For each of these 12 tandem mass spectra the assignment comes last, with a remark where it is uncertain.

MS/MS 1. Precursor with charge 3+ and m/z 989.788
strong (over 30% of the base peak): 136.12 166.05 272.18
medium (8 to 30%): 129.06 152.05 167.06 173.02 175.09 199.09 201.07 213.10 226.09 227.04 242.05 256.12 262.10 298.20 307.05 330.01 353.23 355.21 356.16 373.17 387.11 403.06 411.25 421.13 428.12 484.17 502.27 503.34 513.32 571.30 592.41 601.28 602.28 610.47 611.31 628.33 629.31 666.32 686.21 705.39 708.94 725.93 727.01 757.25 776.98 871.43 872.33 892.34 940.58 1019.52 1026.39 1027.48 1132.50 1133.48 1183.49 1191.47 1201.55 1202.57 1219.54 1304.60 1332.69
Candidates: no peptide assigned

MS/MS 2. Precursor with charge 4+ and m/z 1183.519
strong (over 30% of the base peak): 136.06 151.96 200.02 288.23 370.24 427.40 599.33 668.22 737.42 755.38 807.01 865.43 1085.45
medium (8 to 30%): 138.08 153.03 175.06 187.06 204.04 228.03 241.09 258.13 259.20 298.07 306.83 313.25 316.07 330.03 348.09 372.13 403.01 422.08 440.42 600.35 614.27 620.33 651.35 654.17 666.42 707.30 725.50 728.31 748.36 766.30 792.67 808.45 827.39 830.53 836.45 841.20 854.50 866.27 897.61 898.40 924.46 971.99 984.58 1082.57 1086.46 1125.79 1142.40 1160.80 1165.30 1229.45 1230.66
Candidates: unassigned

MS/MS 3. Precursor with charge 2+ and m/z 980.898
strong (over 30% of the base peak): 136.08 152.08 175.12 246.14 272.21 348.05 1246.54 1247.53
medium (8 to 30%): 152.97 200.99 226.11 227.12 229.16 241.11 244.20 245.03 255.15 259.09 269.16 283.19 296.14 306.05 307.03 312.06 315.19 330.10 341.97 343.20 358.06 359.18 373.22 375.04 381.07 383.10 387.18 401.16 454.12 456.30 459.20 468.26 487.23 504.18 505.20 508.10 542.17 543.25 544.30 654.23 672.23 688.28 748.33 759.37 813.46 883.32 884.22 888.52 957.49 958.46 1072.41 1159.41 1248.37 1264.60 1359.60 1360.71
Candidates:
1. MNEEISSDS(ph)ESESLAPR	75%
2. MNEEISS(ph)DSESESLAPR	20%
Protein: U3 small nucleolar RNA-interacting protein 2 (Rrp9, Q91WM3)
Peak labels for the first candidate: 1246.54 is y12-H3PO4+, 1247.53 is y12-H3PO4+ iso1, 246.14 is b2+, 272.21 is y2+, 175.12 is y1+, 375.04 is b3+, 343.20 is y3+, 957.49 is y9-H3PO4+, 759.37 is y7+, 255.15 is y2-NH3+, 487.23 is b4-NH3+, 229.16 is b2-NH3+, 543.25 is y5+, 1359.60 is y13-H3PO4+, 456.30 is y4+, 504.18 is b4+, 1072.41 is y10-H3PO4+, 1360.71 is y13-H3PO4+ iso1, 888.52 is y8+, 358.06 is b3-NH3+, 958.46 is y9-H3PO4+ iso1, 672.23 is y6+

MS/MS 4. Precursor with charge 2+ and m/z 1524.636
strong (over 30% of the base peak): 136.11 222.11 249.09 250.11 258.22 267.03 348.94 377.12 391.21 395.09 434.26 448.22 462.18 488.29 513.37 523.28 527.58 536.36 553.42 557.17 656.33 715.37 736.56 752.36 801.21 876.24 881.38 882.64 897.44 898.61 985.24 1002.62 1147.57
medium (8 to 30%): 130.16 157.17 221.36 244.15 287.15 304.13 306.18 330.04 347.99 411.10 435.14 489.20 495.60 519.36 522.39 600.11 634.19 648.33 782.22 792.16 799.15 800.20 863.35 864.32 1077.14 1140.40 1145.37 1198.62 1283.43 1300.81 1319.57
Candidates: none found

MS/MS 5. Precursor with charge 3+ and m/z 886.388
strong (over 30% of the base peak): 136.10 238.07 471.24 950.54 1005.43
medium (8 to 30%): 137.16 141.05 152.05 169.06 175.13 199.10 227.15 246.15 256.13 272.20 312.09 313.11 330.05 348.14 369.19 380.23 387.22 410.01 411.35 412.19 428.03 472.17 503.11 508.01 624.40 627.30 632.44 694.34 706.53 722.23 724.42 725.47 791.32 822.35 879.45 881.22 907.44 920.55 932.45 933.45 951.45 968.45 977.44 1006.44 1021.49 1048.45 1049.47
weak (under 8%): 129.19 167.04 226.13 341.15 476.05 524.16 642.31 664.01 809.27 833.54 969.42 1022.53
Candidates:
1. SRS(ph)PVDSPVPASMFAPEPSS(ph)PGAAR	70%
2. SRSPVDS(ph)PVPASMFAPEPSS(ph)PGAAR	10%
3. SRS(ph)PVDSPVPASMFAPEPS(ph)SPGAAR	10%
4. S(ph)RSPVDSPVPASMFAPEPSS(ph)PGAAR	5%
Protein: GTP-binding protein 1 (Gtpbp1, O08582)
Peak labels for the first candidate: 471.24 is y5+, 950.54 is y10-H3PO4+, 1005.43 is b9+, 1048.45 is y10+, 724.42 is y8-H3PO4+, 722.23 is b6+, 227.15 is b2-NH3+, 822.35 is y8+, 977.44 is a9+ or y20-H3PO4++, 1006.44 is b9+ iso1, 472.17 is y5+ iso1, 624.40 is b6-H3PO4+, 907.44 is b9-H3PO4+, 175.13 is y1+, 968.45 is y19++, 791.32 is b7-H2O+, 725.47 is y8-H3PO4+ iso1, 313.11 is b3-H3PO4+ or b6-H3PO4++, 246.15 is y2+, 1049.47 is y10+ iso1, 1021.49 is y11-H3PO4+, 627.30 is y7-H3PO4+, 809.27 is b7+, 1022.53 is y11-H3PO4+ iso1, 226.13 is b2-H2O+

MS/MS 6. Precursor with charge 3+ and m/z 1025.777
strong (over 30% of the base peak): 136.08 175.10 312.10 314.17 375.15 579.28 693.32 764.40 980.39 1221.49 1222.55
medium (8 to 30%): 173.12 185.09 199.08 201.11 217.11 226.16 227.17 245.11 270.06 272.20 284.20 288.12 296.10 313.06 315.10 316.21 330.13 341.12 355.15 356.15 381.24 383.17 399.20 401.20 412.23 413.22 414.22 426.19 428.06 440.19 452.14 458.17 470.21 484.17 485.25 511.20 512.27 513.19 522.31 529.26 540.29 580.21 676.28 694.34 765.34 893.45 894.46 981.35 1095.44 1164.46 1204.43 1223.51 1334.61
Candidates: none found

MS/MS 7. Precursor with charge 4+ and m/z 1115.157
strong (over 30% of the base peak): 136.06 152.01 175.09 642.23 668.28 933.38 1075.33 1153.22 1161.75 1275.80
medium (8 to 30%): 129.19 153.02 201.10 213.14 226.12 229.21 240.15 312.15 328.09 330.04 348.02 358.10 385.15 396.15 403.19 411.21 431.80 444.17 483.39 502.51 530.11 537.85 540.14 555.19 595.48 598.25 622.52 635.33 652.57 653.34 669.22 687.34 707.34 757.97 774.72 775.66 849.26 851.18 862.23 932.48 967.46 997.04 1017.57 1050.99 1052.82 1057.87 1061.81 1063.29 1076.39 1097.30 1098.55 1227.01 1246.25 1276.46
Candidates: no reliable match

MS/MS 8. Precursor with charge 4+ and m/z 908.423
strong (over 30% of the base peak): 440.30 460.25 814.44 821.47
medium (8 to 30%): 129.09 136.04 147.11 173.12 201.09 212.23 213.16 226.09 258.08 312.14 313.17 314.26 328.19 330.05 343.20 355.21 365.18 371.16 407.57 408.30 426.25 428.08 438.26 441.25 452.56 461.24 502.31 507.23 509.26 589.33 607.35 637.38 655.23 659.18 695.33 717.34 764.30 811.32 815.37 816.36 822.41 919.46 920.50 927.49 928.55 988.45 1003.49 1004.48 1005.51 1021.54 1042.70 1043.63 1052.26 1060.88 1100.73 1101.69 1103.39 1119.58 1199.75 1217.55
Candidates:
1. EKS(ph)PPDQSAVPNTPPST(ph)PVKLEEDLPQEPTSR	50%
2. EKSPPDQS(ph)AVPNTPPST(ph)PVKLEEDLPQEPTSR	15%
3. EKS(ph)PPDQSAVPNTPPS(ph)TPVKLEEDLPQEPTSR	15%
4. EKS(ph)PPDQSAVPNT(ph)PPSTPVKLEEDLPQEPTSR	5%
Protein: Alpha-adducin (Add1, Q9QYC0)
Peak labels for the first candidate: 814.44 is y7+, 460.25 is y4+, 1052.26 is y18++, 815.37 is y7+ iso1, 426.25 is b8-H3PO4++, 927.49 is y8+, 717.34 is y6+, 589.33 is y5+, 1021.54 is b10-H3PO4+, 764.30 is b7-H3PO4+ or b15-H3PO4++, 1100.73 is y19++ or b20-H2O++, 928.55 is y8+ iso1, 258.08 is b2+

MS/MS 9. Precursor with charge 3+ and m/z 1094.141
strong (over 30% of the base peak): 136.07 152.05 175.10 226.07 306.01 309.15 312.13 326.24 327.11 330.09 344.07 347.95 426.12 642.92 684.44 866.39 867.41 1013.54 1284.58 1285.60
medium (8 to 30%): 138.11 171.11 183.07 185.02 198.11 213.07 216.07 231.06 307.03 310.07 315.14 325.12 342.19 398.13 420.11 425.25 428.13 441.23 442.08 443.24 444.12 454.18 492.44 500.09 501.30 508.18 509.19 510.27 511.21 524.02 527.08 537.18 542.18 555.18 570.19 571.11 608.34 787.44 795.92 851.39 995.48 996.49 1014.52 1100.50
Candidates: no peptide assigned

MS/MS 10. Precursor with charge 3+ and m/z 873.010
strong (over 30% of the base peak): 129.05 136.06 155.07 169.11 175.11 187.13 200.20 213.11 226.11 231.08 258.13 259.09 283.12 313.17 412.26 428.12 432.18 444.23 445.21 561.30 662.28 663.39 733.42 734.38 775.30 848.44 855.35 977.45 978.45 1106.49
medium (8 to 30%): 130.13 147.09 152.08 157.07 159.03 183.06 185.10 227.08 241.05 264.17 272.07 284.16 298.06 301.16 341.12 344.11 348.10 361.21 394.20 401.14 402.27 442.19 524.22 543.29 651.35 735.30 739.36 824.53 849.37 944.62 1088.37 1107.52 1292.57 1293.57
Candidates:
1. GAATEPSQEGS(ph)TEGEEEDATEAWR	45%
2. GAATEPS(ph)QEGSTEGEEEDATEAWR	30%
3. GAATEPSQEGST(ph)EGEEEDATEAWR	20%
Protein: Vacuolar fusion protein MON1 homolog A (Mon1a, Q6PDG8)
Peak labels for the first candidate: 733.42 is y6+, 662.28 is y5+, 848.44 is y7+, 175.11 is y1+, 432.18 is y3+, 977.45 is y8+, 561.30 is y4+, 1106.49 is y9+, 129.05 is b2+, 734.38 is y6+ iso1, 200.20 is b3+, 283.12 is b4-H2O+, 264.17 is b6++, 849.37 is y7+ iso1, 1107.52 is y9+ iso1, 301.16 is b4+, 361.21 is y2+, 1292.57 is y11+, 1293.57 is y11+ iso1, 344.11 is y2-NH3+, 157.07 is y1-H2O+, 543.29 is y4-H2O+, 159.03 is imm W

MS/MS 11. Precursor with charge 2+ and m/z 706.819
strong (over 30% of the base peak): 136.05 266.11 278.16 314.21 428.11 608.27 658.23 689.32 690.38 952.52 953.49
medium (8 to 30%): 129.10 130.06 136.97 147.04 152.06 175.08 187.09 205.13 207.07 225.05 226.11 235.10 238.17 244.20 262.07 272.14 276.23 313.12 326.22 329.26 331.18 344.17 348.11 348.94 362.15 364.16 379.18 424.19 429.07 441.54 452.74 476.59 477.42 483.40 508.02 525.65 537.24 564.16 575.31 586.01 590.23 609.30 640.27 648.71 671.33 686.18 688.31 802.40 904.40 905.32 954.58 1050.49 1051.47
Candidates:
1. HSHPGLGTS(ph)QSPK	60%
2. HSHPGLGT(ph)SQSPK	30%
3. HSHPGLGTSQS(ph)PK	5%
Protein: Calcium/calmodulin-dependent protein kinase type 1B (Pnck, Q9QYK9)
Peak labels for the first candidate: 953.49 is y10-H3PO4+, 658.23 is prec-H3PO4++, 344.17 is b3-H2O+, 362.15 is b3+, 147.04 is y1+, 225.05 is b2+, 130.06 is y1-NH3+, 244.20 is y2+, 364.16 is y6++, 129.10 is y1-H2O+, 686.18 is b7+ or y7-H3PO4+, 207.07 is b2-H2O+, 313.12 is y3-H2O+, 331.18 is y3+

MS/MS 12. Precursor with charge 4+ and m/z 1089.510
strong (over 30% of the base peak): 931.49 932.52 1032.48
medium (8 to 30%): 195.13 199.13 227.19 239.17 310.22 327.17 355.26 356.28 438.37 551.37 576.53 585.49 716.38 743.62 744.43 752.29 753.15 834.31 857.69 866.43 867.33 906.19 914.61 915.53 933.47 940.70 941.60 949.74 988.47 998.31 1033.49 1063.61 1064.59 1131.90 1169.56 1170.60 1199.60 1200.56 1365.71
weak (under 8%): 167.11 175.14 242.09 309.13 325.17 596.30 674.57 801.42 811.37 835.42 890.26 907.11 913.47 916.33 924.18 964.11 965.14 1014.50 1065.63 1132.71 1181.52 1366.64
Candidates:
1. LLQLTLEHDPHDSLGHGPVSDPS(ph)PLSS(ph)PVHTPSGQAASSAR	45%
2. LLQLTLEHDPHDSLGHGPVSDPSPLS(ph)S(ph)PVHTPSGQAASSAR	35%
3. LLQLTLEHDPHDSLGHGPVSDPS(ph)PLS(ph)SPVHTPSGQAASSAR	10%
Protein: LIM domain kinase 1 (Limk1, P53668)
Peak labels for the first candidate: 931.49 is y10+, 932.52 is y10+ iso1, 1032.48 is y11+, 1063.61 is b9+, 355.26 is b3+, 1169.56 is y12+, 199.13 is a2+, 1033.49 is y11+ iso1, 1064.59 is b9+ iso1, 1131.90 is b21++, 227.19 is b2+, 585.49 is y12++, 327.17 is a3+, 1365.71 is y14+, 1170.60 is y12+ iso1, 834.31 is y9+, 866.43 is y18-H3PO4++, 551.37 is b5-H2O+, 913.47 is y10-H2O+, 167.11 is y3++, 811.37 is b7+, 175.14 is y1+, 1014.50 is y11-H2O+, 1366.64 is y14+ iso1

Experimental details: Source species: Mus musculus. The instrument was Orbitrap Fusion Lumos. Fragment m/z values are accurate only to about 0.5.